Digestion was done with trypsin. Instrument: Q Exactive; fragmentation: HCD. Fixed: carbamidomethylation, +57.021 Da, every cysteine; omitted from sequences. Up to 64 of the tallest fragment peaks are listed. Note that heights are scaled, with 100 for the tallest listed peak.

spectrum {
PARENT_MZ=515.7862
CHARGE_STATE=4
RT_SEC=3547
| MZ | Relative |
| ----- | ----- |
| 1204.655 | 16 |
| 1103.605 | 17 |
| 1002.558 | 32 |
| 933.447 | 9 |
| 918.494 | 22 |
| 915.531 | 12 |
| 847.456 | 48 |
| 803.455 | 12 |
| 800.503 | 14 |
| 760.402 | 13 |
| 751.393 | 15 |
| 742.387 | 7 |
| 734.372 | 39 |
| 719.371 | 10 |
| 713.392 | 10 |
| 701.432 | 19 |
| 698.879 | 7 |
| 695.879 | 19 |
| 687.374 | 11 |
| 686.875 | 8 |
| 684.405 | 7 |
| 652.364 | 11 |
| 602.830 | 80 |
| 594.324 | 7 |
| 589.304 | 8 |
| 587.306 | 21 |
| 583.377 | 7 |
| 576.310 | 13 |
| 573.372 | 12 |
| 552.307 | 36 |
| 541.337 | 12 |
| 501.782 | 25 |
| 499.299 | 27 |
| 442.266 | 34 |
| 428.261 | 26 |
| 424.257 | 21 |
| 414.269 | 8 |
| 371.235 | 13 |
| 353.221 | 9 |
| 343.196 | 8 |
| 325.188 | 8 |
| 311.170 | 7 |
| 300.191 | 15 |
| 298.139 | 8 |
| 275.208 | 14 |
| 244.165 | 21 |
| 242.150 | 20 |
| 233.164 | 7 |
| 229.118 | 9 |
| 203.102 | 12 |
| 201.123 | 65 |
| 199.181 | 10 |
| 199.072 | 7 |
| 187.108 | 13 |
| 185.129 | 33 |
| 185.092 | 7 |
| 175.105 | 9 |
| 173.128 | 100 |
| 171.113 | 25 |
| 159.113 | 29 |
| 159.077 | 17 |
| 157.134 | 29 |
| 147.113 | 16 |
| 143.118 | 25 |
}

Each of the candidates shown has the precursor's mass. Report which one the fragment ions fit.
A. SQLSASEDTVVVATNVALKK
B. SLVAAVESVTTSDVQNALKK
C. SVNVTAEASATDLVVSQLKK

The peptide is SLVAAVESVTTSDVQNALKK (B). Matched b and y ions stand at 2 for A, 19 for B and 3 for C.

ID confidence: secure, 99%
Annotation: 143.12 (int. VA-CO), 147.11 (y1), 157.13 (int. AL-CO), 159.11 (int. SV-CO), 171.11 (int. VA), 173.13 (a2), 185.09 (int. TT-H2O), 185.13 (int. AL), 187.11 (int. SV), 201.12 (b2), 203.10 (int. TT), 229.12 (int. VE), 242.15 (int. VAA), 275.21 (y2), 300.19 (b3), 353.22 (b4-H2O), 414.27 (a5), 424.26 (b5-H2O), 442.27 (b5), 501.78 (y9²⁺), 541.34 (b6), 552.31 (y10²⁺), 573.37 (y5), 602.83 (y11²⁺), 652.36 (y12²⁺), 684.41 (y6-NH3), 686.88 (y13-H2O²⁺), 687.37 (y13-NH3²⁺), 695.88 (y13²⁺), 701.43 (y6), 751.39 (y14-H2O²⁺), 760.40 (y14²⁺), 800.50 (y7), 915.53 (y8), 1002.56 (y9), 1103.61 (y10), 1204.66 (y11)